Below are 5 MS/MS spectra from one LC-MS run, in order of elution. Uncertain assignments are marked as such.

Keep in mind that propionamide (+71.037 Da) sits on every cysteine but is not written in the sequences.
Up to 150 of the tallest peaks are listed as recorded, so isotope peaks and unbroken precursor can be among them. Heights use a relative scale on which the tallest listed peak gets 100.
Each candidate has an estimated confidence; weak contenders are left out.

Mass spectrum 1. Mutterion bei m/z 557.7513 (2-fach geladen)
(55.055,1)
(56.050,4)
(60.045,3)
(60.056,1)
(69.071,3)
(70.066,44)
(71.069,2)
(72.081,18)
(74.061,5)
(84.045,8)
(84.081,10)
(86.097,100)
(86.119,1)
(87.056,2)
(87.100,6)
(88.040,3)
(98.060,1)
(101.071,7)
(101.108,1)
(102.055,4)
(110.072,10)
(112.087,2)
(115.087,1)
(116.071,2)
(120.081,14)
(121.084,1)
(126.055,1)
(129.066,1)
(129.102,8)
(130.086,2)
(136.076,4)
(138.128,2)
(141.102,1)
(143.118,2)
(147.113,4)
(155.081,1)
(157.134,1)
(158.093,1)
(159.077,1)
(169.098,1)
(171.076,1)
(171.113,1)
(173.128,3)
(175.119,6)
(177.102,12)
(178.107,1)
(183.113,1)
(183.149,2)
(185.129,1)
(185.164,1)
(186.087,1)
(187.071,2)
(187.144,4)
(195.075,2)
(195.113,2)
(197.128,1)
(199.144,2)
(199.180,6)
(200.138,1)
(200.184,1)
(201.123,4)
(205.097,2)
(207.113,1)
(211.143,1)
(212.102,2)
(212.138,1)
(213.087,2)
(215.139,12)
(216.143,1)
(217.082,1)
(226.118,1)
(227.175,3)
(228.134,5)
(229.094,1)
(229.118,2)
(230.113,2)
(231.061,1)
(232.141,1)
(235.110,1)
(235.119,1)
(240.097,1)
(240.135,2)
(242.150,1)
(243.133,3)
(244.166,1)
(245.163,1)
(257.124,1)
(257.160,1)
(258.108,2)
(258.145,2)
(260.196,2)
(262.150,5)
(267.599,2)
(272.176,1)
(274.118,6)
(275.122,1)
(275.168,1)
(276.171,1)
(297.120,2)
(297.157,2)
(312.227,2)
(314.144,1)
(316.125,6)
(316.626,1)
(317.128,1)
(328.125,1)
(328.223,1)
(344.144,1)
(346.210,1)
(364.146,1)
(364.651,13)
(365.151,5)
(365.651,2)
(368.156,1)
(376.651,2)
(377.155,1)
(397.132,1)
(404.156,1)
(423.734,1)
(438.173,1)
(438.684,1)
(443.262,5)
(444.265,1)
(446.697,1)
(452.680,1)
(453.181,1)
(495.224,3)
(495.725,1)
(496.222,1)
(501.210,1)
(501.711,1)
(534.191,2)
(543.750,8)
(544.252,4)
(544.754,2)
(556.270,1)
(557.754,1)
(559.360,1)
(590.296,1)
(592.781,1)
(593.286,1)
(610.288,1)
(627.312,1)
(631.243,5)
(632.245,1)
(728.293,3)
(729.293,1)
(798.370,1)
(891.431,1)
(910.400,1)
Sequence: SASATSSSSSSR, 85%
Molecular formula: C40H71N15O22
Calculated mass: 1113.4898 Da
Intensity explained: 5%
Bonds covered: 5 of 11
Labelled peaks: y1 (175.119) | imm T (74.061) | y2 (262.150) | a1 (60.045) | imm R-NH3 (112.087) | y8 (798.370) | y6 (610.288) | b2 (159.077) | precursor(2+) (557.754) | y1-NH3 (158.093)

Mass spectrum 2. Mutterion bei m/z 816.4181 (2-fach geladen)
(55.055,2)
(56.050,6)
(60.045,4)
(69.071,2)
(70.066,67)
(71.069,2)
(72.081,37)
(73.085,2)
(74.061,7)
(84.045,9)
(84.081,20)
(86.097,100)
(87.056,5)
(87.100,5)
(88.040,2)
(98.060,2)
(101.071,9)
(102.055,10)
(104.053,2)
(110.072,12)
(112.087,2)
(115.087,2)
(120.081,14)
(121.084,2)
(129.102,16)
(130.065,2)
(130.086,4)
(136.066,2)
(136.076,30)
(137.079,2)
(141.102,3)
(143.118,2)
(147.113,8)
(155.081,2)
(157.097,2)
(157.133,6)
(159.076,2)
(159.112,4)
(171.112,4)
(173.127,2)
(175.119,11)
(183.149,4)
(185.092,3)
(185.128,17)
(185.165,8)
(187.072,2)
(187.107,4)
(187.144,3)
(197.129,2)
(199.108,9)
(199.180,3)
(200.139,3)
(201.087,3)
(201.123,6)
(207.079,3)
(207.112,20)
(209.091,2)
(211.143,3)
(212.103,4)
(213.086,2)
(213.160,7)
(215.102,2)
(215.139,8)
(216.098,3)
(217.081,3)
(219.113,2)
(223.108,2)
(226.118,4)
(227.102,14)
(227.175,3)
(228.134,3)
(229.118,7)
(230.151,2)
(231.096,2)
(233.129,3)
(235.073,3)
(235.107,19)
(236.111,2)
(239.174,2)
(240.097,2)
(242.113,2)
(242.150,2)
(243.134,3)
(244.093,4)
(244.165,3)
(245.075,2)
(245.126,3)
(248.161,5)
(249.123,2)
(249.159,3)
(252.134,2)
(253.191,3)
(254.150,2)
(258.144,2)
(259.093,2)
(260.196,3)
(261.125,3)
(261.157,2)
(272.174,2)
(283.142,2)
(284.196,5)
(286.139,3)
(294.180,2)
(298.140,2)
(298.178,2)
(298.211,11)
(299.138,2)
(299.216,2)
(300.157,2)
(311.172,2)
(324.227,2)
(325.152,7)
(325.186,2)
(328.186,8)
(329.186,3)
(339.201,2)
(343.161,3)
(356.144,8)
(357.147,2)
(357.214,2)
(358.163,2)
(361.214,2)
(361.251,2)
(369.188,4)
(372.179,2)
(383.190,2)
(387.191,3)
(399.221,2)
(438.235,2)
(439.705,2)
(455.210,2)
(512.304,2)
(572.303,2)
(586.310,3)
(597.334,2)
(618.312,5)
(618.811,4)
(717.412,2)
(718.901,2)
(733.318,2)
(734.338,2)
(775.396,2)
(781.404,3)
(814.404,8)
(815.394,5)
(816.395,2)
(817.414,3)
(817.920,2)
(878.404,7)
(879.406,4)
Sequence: unidentified

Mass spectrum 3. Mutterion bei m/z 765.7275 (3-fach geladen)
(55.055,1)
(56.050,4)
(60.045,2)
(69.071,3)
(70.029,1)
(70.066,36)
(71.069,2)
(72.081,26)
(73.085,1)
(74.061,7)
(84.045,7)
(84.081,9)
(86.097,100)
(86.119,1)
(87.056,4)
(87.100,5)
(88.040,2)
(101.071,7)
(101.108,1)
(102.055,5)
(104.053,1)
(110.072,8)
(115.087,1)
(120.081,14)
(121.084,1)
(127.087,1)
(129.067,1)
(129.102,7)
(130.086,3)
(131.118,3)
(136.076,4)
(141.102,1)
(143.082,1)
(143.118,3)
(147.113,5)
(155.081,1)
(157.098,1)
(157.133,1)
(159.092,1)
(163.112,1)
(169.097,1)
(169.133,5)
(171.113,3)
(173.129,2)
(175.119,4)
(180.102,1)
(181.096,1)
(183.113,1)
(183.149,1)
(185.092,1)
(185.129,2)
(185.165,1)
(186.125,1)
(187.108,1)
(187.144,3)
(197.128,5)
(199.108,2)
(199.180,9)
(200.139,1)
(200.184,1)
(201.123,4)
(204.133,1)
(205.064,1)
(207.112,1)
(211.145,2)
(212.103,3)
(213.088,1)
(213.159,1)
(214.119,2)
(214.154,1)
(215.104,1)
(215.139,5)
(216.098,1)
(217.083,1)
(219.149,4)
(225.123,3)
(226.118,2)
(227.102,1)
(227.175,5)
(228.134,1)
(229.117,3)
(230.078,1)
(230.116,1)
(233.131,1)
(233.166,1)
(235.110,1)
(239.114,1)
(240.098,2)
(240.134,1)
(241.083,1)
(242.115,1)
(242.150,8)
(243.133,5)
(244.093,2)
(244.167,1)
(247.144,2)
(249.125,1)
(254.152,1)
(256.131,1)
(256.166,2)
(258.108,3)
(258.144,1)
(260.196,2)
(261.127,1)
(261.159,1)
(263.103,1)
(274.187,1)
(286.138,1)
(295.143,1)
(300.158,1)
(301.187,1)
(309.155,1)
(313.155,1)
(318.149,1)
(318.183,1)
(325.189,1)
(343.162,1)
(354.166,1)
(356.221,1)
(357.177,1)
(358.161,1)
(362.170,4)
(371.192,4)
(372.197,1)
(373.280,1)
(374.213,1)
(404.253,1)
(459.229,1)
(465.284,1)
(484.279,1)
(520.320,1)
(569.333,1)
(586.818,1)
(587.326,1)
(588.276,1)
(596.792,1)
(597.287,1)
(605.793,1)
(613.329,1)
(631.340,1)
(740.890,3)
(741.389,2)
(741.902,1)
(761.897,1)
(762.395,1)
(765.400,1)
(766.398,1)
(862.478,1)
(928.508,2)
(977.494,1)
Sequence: no confident match

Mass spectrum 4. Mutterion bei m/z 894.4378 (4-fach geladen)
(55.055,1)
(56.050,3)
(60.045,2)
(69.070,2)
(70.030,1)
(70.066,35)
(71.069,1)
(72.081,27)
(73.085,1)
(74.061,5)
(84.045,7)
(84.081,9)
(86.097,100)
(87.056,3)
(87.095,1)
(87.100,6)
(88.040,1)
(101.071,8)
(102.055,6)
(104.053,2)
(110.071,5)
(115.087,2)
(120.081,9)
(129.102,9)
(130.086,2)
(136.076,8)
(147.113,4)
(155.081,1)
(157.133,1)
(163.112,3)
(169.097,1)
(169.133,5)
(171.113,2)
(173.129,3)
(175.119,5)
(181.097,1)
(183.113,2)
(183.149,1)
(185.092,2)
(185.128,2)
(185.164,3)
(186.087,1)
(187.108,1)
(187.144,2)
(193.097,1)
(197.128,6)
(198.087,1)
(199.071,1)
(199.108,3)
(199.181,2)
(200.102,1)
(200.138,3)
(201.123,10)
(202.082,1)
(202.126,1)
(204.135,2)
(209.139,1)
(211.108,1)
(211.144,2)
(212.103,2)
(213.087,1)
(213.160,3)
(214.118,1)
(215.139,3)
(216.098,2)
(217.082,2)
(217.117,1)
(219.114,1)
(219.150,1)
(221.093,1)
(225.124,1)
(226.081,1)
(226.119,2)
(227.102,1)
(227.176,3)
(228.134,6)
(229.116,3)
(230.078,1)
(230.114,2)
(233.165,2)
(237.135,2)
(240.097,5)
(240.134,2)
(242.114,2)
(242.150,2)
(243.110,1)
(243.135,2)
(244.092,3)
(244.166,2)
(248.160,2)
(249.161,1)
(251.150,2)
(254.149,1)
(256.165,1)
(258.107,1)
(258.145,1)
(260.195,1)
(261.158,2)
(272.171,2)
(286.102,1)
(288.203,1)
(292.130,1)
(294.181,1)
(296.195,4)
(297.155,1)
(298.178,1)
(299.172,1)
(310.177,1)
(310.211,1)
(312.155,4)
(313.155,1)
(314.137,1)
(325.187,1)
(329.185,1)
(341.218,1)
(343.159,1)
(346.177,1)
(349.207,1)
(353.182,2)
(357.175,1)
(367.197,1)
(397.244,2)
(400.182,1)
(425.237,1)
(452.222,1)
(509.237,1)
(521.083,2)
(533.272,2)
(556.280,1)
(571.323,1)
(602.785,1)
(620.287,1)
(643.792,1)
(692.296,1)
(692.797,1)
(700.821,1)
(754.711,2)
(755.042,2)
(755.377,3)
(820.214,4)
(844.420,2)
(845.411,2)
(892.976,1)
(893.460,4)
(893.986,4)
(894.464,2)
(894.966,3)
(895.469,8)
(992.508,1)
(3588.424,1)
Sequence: unassigned

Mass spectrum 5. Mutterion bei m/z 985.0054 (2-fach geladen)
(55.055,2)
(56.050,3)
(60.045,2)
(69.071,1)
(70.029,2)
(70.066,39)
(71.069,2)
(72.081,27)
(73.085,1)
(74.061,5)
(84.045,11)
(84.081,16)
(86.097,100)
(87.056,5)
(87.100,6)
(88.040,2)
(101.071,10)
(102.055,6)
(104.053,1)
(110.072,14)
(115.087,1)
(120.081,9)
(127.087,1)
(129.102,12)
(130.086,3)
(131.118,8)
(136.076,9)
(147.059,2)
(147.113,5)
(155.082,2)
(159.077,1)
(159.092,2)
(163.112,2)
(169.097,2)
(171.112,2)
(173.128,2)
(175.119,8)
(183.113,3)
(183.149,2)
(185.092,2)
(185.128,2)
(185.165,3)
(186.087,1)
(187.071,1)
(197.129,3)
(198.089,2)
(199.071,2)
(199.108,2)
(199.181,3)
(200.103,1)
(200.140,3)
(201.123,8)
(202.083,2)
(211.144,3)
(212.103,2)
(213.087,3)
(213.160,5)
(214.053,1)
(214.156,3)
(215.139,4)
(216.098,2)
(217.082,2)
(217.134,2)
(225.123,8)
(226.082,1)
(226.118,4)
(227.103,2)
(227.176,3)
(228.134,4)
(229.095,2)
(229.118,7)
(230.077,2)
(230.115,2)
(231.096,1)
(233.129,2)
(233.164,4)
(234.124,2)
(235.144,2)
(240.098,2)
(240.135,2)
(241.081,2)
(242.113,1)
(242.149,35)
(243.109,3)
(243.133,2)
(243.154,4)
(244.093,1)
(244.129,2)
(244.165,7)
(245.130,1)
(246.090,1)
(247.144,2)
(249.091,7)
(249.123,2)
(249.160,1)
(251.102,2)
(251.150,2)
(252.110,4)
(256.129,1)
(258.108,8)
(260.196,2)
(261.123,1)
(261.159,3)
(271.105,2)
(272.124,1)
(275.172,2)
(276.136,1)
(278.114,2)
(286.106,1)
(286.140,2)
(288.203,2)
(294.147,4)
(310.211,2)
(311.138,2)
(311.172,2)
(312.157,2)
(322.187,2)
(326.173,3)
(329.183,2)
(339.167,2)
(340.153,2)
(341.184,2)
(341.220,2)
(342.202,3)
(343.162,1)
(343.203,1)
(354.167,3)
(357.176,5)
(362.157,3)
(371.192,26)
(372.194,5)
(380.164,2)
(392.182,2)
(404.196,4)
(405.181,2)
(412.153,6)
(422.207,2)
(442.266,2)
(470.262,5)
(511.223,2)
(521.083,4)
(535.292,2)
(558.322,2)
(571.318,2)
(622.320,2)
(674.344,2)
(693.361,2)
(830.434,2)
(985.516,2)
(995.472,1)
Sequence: LQEVLDYLTNSASLQM(ox)K, 90%
Molecular formula: C85H141N21O30S
Calculated mass: 1967.9874 Da
Intensity explained: 53%
Bonds covered: 10 of 16
Labelled peaks: imm L/I (86.097) | b2 (242.149) | imm V (72.081) | b3 (371.192) | imm K-NH3 (84.081) | y1-H2O (129.102) | imm E-H2O (84.045) | imm Q (101.071) | imm Y (136.076) | b2-NH3 (225.123) | imm L/I 13C (87.100) | imm E (102.055) | internal-QEV (357.176) | imm T (74.061) | b4 (470.262) | imm N (87.056) | y1 (147.113) | b3 13C (372.194) | b2 13C (243.154) | y2 (294.147) | y3-H2O (404.196) | a2 (214.156) | b3-NH3 (354.167) | y1-NH3 (130.086) | internal-EVL (342.202) | imm S (60.045) | y3-NH3 (405.181) | y5-CH4SO (558.322) | internal-LDY (392.182) | y5 (622.320) | internal-LTN-H2O (311.172) | internal-LTN (329.183) | a4 (442.266) | y3 (422.207) | imm D (88.040) | internal-QEV-H2O (339.167) | y4 (535.292) | y8-CH4SO (830.434) | y6 (693.361) | y9 (995.472) | y2-H2O (276.136) | imm M (104.053) | imm V 13C (73.085) | internal-EVL 13C (343.203)

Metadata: Taxonomy: Homo sapiens. The study asks whether the long noncoding RNA HOXA10-HOXA9 encodes a microprotein (HDSP) and how it drives gastric cancer. Mass spectrometry was used to confirm the endogenous HDSP peptide from gel bands of gastric cancer cells or specimens, to find proteins that bind HDSP or MECOM by Flag pull-down, and to find HLA-bound HDSP peptides. Protease used: trypsin. The peptide ions were fragmented by HCD; the mass spectrometer was Q Exactive HF.